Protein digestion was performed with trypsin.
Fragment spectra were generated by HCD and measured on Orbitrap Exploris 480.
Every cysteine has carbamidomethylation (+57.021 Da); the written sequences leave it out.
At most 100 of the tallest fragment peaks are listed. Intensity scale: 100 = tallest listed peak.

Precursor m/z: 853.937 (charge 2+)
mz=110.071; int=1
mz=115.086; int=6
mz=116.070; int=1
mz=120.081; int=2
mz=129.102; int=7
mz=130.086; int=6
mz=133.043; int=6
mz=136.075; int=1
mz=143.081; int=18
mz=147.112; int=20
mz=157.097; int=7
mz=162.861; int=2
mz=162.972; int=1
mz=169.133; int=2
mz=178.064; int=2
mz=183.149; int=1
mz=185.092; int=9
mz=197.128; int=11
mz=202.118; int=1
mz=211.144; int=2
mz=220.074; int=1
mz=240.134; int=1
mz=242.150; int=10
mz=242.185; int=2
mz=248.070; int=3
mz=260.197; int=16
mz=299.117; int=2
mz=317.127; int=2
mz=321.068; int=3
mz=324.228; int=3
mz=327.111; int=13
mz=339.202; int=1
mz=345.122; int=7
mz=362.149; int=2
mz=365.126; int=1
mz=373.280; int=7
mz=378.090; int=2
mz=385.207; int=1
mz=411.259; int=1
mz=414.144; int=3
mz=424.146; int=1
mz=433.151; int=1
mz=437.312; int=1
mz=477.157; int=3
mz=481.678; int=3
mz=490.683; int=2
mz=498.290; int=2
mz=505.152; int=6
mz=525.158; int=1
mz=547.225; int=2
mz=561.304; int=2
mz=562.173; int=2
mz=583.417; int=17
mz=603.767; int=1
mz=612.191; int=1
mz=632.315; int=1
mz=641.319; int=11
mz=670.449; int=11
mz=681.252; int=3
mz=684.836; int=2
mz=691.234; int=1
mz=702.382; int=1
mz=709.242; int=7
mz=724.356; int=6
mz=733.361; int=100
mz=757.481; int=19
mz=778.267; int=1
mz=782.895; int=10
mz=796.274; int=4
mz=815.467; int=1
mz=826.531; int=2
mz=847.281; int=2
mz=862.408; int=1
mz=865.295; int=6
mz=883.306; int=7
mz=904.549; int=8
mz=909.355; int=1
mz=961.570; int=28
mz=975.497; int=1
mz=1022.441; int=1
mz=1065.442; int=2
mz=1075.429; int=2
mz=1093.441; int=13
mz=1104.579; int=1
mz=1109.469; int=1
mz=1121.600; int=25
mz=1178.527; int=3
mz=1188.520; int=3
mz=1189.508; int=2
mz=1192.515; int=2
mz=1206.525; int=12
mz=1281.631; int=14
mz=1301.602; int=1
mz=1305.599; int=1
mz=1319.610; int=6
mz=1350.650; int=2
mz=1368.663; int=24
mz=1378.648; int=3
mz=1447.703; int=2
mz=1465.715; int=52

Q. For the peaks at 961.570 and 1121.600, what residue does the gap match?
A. The two peaks differ by 160.030; this matches cysteine (C) with carbamidomethylation, residue mass 160.031.

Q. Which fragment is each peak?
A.
ion	m/z
a2	115.086
Imm-F	120.081
y1-H2O	129.102
y1-NH3	130.086
Imm-C(cam)	133.043
b2	143.081
y1	147.112
PS-CO internal	157.097
VP-CO internal	169.133
PL-CO internal	183.149
PS internal	185.092
VP internal	197.128
PL internal	211.144
SC-CO internal	220.074
b3	242.150
y2-H2O	242.185
SC internal	248.070
y2	260.197
CC internal	321.068
PLL internal	324.228
PSC-H2O internal	327.111
b4	339.202
PSC internal	345.122
CGF internal	365.126
y3	373.280
CCG internal	378.090
SSPL internal	385.207
SPLL internal	411.259
PLLI internal	437.312
PSCC internal	505.152
CCGF internal	525.158
y10++	561.304
PSCCG internal	562.173
y5	583.417
y11-H2O++	632.315
y11++	641.319
y6	670.449
y12++	684.836
PSCCGF internal	709.242
y13-H2O++	724.356
y13++	733.361
y7	757.481
y14++	782.895
y8	904.549
y9	961.570
y10-NH3	1104.579
y10	1121.600
y11	1281.631
y12-H2O	1350.650
y12	1368.663
y13-H2O	1447.703
y13	1465.715

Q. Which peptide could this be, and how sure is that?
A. AAVPSCCGFSSPLLIK (0.99)

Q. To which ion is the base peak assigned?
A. m/z 733.361 is assigned as y13++, that is, the last 13 residues (PSCCGFSSPLLIK), charge 2+.

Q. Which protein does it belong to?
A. Cupin type-1 domain-containing protein (HID58_056480, A0ABQ8APP6, Brassica napus), residues 45 to 60 (other genes whose proteins hold it: 8).